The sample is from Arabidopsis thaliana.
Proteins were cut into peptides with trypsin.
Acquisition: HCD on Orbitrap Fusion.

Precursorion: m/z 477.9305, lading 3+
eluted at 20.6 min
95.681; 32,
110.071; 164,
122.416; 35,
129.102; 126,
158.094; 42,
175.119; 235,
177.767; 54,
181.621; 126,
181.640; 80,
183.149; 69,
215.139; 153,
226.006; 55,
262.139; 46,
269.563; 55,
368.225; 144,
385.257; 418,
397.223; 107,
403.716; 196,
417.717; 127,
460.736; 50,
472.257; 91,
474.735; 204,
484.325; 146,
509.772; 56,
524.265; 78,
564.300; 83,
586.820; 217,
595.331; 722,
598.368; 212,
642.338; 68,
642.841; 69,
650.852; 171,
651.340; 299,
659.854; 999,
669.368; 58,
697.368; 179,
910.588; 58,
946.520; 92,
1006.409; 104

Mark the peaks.
* 175.119 = y1 +R
* 385.257 = y3 +PI
* 484.325 = y4 +V
* 598.368 = y5 +N
* 946.520 = y8 +PNH
* 595.331 = y10++ +SR
* 397.223 = y10+++
* 659.854 = y11++ +E
* 697.368 = b6
* 417.717 = b7++ +H
* 474.735 = b8++ +N
* 524.265 = b9++ +V
* 158.094 = y1-NH3
* 368.225 = y3-NH3
* 586.820 = y10-NH3++
* 650.852 = y11-H2O++
* 651.340 = y11-NH3++
* 215.139 = a2
* 669.368 = a6
* 472.257 = precursor-NH3+++
* 110.071 = imm H

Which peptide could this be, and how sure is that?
{"IESRPNHNVPIR": 0.99}